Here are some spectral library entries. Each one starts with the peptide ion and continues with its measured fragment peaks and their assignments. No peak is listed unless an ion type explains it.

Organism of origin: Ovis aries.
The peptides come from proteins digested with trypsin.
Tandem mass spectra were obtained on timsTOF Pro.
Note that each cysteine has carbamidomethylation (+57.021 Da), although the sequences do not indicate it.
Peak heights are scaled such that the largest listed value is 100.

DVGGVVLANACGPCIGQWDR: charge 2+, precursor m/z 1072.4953
313.187	23.2 <int(VGGV)>
329.146	37.8 <b4>
428.214	62.8 <b5>
476.224	44.3 <y3>
527.283	76.4 <b6>
640.368	100.0 <b7>
661.312	79.8 <y5>
711.401	61.6 <b8>
825.456	15.2 <b9>
896.487	22.0 <b10>
936.964	11.6 <y17++>
965.457	14.3 <y18++>
1031.475	25.3 <y8>
1056.513	11.9 <b11>
1063.987	14.6 <p-NH3++>
1088.506	32.1 <y9>
1089.509	43.1 <y9 iso1>
1113.530	29.5 <b12>
1319.570	16.1 <y11>
1320.581	19.6 <y11 iso1>
1504.619	31.8 <y13>
Conf.: 90%

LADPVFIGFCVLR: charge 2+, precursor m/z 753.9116
185.131	3.5 <b2>
300.154	10.4 <b3>
312.155	14.0 <int(DPV)>
344.199	8.2 <int(PVF)>
373.193	8.9 <int(CVL)>
383.195	3.4 <int(ADPV)>
397.208	7.6 <b4>
457.279	9.0 <int(PVFI)>
468.281	4.2 <a5>
496.283	3.5 <b5>
506.276	4.8 <y8++>
547.304	10.2 <y4>
604.337	42.4 <y10++>
643.341	28.0 <b6>
694.364	12.0 <y5>
751.394	100.0 <y6>
756.437	11.4 <b7>
864.478	40.5 <y7>
994.504	9.0 <y8-NH3>
1011.547	87.4 <y8>
1110.621	8.1 <y9>
1207.670	24.4 <y10>
1322.677	7.8 <y11>
Conf.: 99%

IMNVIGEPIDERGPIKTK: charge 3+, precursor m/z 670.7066
327.205	17.1 <int(NVI)>
359.179	30.5 <b3>
458.245	27.1 <b4>
464.787	7.9 <y8++>
543.338	10.8 <a5>
571.331	25.0 <b5>
627.362	89.8 <y11++>
691.890	9.9 <y12++>
720.398	75.1 <y13++>
720.900	76.6 <y13++ iso1>
767.930	9.0 <y14-H2O++>
776.943	100.0 <y14++>
826.469	19.2 <y15++>
826.975	25.4 <y15++ iso1>
883.495	58.2 <y16++>
949.025	8.4 <y17++>
949.514	13.7 <b9-H2O>
1065.550	8.6 <b10-NH3>
1156.672	10.3 <y10>
Conf.: 99%

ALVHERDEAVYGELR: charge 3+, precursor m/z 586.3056
288.204	19.9 <y2>
319.169	12.0 <y5++>
468.734	21.4 <y8++>
474.268	59.8 <y4>
475.741	16.0 <b8++>
491.911	49.6 <y12+++>
511.260	23.1 <b9++>
595.311	10.9 <y10-H2O++>
604.305	11.8 <y10++>
637.331	100.0 <y5>
659.836	17.7 <y11-H2O++>
660.322	17.7 <y11-NH3++>
668.836	63.9 <y11++>
737.364	96.6 <y12++>
786.895	45.7 <y13++>
950.478	13.0 <b8>
1004.477	10.0 <b9-NH3>
Conf.: 99%